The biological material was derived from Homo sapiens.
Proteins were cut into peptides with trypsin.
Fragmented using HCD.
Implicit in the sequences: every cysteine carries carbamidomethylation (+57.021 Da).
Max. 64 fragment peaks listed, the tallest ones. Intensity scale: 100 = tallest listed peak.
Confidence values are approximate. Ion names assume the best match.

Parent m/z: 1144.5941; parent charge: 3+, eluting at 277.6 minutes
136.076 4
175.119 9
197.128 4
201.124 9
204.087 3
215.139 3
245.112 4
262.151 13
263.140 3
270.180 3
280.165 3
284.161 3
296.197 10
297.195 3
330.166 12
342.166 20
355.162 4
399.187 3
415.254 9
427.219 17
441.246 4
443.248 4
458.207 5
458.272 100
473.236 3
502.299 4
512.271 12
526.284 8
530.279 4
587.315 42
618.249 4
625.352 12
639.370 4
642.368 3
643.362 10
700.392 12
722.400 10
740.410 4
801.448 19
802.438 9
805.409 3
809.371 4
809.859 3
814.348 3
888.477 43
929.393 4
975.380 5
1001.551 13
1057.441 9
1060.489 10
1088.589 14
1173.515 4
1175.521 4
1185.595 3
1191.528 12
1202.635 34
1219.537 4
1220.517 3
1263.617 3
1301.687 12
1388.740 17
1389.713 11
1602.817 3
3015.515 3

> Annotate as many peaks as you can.
175.119 [y1 +R], 262.151 [y2 +S], 458.272 [y4 +PV], 587.315 [y5 +E], 700.392 [y6 +L], 801.448 [y7 +T], 888.477 [y8 +S], 1001.551 [y9 +I], 1088.589 [y10 +S], 1202.635 [y11 +N], 1301.687 [y12 +V], 1388.740 [y13 +S], 215.139 [b2 +LT], 330.166 [b3 +D], 443.248 [b4 +I], 530.279 [b5 +S], 643.362 [b6 +I], 1060.489 [b9 +CQE], 1191.528 [b10 +M], 441.246 [y4-NH3], 1185.595 [y11-NH3], 197.128 [b2-H2O], 512.271 [b5-H2O], 625.352 [b6-H2O], 1173.515 [b10-H2O], 415.254 [a4], 201.124 [internal IS], 284.161 [internal PVS], 427.219 [internal PSLE], 526.284 [internal PSLEV], 639.370 [internal PSLEVI]

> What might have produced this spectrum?
  LTDISICQEMPSLEVITLSVNSISTLEPVSR - 0.99

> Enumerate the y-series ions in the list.
y1, y2, y4, y5, y6, y7, y8, y9, y10, y11, y12 and y13.

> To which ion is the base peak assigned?
m/z 458.272 is identified as y4, representing the last 4 residues (PVSR), charge 1+.

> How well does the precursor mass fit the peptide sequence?
Calc. m/z 1144.5931, error +0.9 ppm.

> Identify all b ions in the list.
b2, b3, b4, b5, b6, b9 and b10.